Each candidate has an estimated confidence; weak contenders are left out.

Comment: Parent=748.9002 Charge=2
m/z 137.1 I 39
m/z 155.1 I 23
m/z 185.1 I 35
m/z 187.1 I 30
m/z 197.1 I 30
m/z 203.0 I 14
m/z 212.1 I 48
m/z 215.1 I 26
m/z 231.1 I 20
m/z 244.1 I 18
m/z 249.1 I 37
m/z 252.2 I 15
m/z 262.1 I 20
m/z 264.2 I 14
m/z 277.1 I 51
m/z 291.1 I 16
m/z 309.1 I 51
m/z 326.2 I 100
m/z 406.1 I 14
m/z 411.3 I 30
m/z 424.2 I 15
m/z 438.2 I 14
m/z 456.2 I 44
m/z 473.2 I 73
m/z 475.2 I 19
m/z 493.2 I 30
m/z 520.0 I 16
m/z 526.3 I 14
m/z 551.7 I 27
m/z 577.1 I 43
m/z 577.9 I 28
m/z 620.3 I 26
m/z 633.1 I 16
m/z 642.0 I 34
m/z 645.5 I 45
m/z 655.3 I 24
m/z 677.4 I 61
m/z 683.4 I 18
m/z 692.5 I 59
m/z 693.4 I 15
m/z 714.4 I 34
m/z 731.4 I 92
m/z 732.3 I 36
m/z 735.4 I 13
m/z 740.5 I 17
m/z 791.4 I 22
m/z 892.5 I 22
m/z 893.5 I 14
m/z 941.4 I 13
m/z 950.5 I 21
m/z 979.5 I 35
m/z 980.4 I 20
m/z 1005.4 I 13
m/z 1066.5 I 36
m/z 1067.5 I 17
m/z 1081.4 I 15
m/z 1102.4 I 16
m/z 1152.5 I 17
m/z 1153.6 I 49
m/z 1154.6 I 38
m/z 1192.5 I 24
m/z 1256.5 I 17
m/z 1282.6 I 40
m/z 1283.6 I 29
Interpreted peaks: 185.1 is y1; 411.3 is y3; 526.3 is y4; 655.3 is y5; 791.4 is y6; 892.5 is y7; 979.5 is y8; 1066.5 is y9; 1153.6 is y10; 1282.6 is y11; 642.0 is y11²⁺; 692.5 is y12²⁺; 215.1 is b2; 683.4 is y12-H2O²⁺; 197.1 is b2-H2O; 326.2 is b3-H2O; 187.1 is a2; 893.5 is y7 iso1; 980.4 is y8 iso1; 1067.5 is y9 iso1; 1154.6 is y10 iso1; 1283.6 is y11 iso1
Call: ITESSSTK(+8.01)EDLLR(+10.01)
Conf.: 0.99
PTMs: a heavy SILAC label on K8 and a heavy SILAC label on R13; Molecular formula: C49[13C]12H107N11[15N]6O25; Error: +0.7 ppm; Share of listed intensity explained: 38%; Cleavages seen: 11 of 12; Species: Homo sapiens; Residues the ladder does not order: none

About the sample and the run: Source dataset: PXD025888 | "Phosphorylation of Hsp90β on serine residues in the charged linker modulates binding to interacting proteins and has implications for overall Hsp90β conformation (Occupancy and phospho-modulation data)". The sample was taken from Homo sapiens. The mass spectrometer was Orbitrap Fusion. Fragment masses are of low resolution, good to about 0.5 m/z.